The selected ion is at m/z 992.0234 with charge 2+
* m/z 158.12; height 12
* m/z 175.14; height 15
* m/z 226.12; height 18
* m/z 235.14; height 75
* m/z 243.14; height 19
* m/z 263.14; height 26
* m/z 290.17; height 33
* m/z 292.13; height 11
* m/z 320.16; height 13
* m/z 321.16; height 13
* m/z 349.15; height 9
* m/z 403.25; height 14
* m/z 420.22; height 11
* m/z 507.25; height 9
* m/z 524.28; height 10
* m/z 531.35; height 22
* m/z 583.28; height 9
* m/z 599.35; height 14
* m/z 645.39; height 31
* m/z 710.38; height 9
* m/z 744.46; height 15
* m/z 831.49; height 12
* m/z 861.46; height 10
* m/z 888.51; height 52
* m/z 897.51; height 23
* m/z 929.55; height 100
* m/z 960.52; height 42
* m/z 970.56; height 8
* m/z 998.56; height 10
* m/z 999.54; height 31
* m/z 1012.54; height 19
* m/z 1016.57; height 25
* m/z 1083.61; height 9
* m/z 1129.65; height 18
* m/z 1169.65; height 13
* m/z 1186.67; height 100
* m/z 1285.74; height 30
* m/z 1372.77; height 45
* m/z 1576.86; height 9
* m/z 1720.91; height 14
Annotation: -
Plausible peptides: none found
Neutral mass: 1982.032 Da

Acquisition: Species of origin: Flavobacterium johnsoniae UW101. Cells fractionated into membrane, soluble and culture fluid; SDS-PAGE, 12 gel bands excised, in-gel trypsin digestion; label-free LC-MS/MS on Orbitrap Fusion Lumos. Sample details: strain: UW101; material: soluble fraction; extract: SDS-PAGE gel bands, trypsin digest. enzyme=trypsin. Instrument of acquisition: Orbitrap Fusion Lumos.